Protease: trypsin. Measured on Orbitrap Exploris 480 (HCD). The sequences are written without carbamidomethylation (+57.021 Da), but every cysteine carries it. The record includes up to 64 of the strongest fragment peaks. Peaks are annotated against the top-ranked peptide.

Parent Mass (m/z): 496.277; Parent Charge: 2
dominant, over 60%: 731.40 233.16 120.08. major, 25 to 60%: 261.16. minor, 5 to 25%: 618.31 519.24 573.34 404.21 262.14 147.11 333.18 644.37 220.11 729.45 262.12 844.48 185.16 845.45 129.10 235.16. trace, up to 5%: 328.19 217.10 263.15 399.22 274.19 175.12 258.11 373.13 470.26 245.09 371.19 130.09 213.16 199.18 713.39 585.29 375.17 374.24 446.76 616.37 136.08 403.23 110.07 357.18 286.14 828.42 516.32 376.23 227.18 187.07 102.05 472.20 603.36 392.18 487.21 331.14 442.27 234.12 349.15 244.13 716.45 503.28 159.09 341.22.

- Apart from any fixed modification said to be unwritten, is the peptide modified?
  None to report.

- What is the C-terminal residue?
  Lysine, K.

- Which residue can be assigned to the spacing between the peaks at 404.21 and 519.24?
  The difference is 115.03, which corresponds to aspartate (D), residue mass 115.03.

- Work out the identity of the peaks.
  147.11 is y(1) +K | 262.14 is y(2) +D | 333.18 is y(3) +A | 404.21 is y(4) +A | 519.24 is y(5) +D | 618.31 is y(6) +V | 731.40 is y(7) +L | 844.48 is y(8) +I | 261.16 is b(2) +FI | 374.24 is b(3) +L | 129.10 is y(1)-H2O | 130.09 is y(1)-NH3 | 244.13 is y(2)-H2O | 713.39 is y(7)-H2O | 233.16 is a(2) | 185.16 is internal LV-CO | 187.07 is internal DA | 199.18 is internal IL-CO | 213.16 is internal LV | 227.18 is internal IL | 258.11 is internal DAA | 286.14 is internal VDA | 328.19 is internal LVD | 357.18 is internal VDAA | 373.13 is internal DAAD | 399.22 is internal LVDA | 120.08 is F immonium

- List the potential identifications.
  FILVDAADK, near certain

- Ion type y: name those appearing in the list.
  y1, y2, y3, y4, y5, y6, y7 and y8.